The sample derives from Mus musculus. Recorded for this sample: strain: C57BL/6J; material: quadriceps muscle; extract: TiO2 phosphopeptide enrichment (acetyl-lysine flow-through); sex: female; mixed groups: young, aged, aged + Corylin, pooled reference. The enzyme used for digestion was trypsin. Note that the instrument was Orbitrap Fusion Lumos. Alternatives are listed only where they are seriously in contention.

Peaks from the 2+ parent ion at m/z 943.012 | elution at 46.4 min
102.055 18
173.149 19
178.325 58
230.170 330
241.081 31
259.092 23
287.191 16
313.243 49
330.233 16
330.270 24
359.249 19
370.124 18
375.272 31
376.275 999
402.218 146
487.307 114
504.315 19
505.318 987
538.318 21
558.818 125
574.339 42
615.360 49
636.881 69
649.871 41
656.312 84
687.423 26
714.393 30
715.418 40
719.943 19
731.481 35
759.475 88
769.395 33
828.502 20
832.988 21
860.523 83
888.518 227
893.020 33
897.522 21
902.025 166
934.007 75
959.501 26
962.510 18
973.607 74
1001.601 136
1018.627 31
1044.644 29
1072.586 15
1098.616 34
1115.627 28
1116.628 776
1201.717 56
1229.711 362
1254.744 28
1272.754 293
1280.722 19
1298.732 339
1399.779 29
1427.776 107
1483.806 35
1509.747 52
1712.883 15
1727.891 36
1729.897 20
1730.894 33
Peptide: (tmt)-GDK(tmt)ELDLC(triox)EK(tmt) (prob. 0.90)
PTMs: a TMT 6/10/11-plex tag on the N-terminus, a TMT 6/10/11-plex tag on K3, trioxidation on C8 and a TMT 6/10/11-plex tag on K10
Formula: C71[13C]12H140N15[15N]3O28S
Share of listed intensity explained: 73%
Source protein: Titin (Ttn, A2ASS6)
Residues: 30873-30882
Organism: Mus musculus
Measured neutral mass: 1884.009 Da
Assigned peaks: E immonium = 102.055 | whole tag = 230.170 | b1 = 287.191 | y1-NH3 = 359.249 | y1 = 376.275 | b2 = 402.218 | y2-H2O = 487.307 | y2 = 505.318 | b6++ = 558.818 | b7++ = 615.360 | y3 = 656.312 | internal-DK(tmt)EL = 715.418 | a3 = 731.481 | b3 = 759.475 | y4 = 769.395 | a4 = 860.523 | b4 = 888.518 | precursor-H2O++ = 934.007 | a5 = 973.607 | b5 = 1001.601 | b6-H2O = 1098.616 | b6 = 1116.628 | a7 = 1201.717 | b7 = 1229.711 | y8 = 1483.806 | b9 = 1509.747